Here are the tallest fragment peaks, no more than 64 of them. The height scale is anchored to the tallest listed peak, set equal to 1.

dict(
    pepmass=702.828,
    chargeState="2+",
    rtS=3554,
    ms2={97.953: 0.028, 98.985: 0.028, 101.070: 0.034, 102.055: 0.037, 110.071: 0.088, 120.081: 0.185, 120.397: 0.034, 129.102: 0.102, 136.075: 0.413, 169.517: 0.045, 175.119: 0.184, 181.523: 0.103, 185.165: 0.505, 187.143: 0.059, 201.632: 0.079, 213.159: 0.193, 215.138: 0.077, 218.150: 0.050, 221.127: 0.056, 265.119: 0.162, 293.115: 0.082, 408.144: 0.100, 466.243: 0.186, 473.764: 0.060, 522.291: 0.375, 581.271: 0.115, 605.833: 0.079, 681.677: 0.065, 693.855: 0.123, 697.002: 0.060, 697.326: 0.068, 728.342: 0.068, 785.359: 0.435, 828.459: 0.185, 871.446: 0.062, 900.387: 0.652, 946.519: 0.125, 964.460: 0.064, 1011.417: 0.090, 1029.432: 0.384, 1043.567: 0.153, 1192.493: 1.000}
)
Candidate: LVYEDGFDYQR [confident]
Formula: C64H89N15O21 | Theoretical neutral mass: 1403.6357 Da | Explained intensity: 69% | Backbone bonds with an ion: 8 of 10 | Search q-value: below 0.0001 | Protein match: RNA helicase (UPF2 interacting domain) protein (TGME49_291820, S8F0E9) | Protein positions: 464-474 | Precursor neutral mass: 1403.641 Da | Residues whose order the peaks leave open: L1-V2, Y9-Q10
Fragment annotation: Imm-Q 101.070, Imm-E 102.055, Imm-F 120.081, Imm-Y 136.075, y1 175.119, a2 185.165, b2 213.159, int(YE-28) 265.119, int(YE) 293.115, int(YED) 408.144, y3 466.243, y4 581.271, y5 728.342, y6 785.359, y7 900.387, y8-18 1011.417, y8 1029.432, y9 1192.493

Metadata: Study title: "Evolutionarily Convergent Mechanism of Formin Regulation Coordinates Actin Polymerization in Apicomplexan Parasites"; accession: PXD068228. Biological source: Toxoplasma gondii ME49. Sample details: strain: ME49; extract: in-gel tryptic digest. The digesting enzyme was trypsin. Which instrument? Orbitrap Eclipse.